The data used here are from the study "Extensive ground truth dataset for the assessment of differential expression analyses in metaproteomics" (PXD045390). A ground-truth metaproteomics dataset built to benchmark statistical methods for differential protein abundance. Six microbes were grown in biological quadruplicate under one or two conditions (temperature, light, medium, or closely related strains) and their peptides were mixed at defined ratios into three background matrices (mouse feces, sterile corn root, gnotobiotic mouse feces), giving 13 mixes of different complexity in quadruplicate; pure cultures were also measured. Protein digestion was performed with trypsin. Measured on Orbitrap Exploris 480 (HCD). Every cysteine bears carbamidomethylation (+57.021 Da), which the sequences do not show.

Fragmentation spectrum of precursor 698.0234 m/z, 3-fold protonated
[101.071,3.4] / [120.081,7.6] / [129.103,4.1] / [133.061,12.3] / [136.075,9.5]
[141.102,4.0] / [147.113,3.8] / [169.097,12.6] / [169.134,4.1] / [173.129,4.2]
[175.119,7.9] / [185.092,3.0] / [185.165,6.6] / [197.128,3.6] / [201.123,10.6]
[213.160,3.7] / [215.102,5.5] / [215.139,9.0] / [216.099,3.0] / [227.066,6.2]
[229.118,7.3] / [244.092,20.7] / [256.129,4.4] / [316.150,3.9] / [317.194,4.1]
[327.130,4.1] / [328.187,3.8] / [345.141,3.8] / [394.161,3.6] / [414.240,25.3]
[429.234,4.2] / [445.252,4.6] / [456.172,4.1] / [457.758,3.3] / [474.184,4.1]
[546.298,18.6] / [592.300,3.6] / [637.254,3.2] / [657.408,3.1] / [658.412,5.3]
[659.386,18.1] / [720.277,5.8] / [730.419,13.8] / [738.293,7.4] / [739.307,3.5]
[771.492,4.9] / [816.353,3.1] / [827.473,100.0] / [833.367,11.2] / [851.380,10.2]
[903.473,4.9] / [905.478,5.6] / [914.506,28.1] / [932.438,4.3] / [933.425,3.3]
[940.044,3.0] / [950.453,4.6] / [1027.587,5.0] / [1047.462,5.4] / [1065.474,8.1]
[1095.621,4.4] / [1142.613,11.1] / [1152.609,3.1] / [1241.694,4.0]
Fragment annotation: {"y1 +R": 175.119, "y3 +AA": 317.194, "y4 +Q": 445.252, "y5 +T": 546.298, "y6 +L": 659.386, "y7 +A": 730.419, "y8 +P": 827.473, "y8++": 414.240, "y9 +S": 914.506, "y9++": 457.758, "y10 +L": 1027.587, "y11 +D": 1142.613, "y12 +V": 1241.694, "b2 +DQ": 244.092, "b3 +T": 345.141, "b4 +E": 474.184, "b5 +Y": 637.254, "b6 +T": 738.293, "b7 +L": 851.380, "b8 +V": 950.453, "b9 +D": 1065.474, "b2-NH3": 227.066, "b3-H2O": 327.130, "b4-H2O": 456.172, "b6-H2O": 720.277, "b7-H2O": 833.367, "b8-H2O": 932.438, "b8-NH3": 933.425, "b9-H2O": 1047.462, "a2": 216.099, "internal-PA-CO": 141.102, "internal-PA": 169.097, "internal-LS-CO": 173.129, "internal-SP": 185.092, "internal-LV-CO": 185.165, "internal-TL-H2O": 197.128, "internal-LS": 201.123, "internal-LV": 213.160, "internal-VD": 215.102, "internal-TL": 215.139, "internal-DL": 229.118, "internal-SPA": 256.129, "internal-DLS": 316.150, "internal-LVD": 328.187, "internal-TEY": 394.161, "internal-TLVD": 429.234, "imm(Q)": 101.071, "imm(Y)": 136.075}
Ranked matches: {"DQTEYTLVDLSPALTQAAR": "99%"}
PTMs: none
Elemental formula: C90H146N24O33
Calculated monoisotopic mass: 2091.0484 Da
Mass error: -0.0 ppm
Share of listed intensity explained: 86%
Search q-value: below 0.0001
Measured neutral mass: 2091.048 Da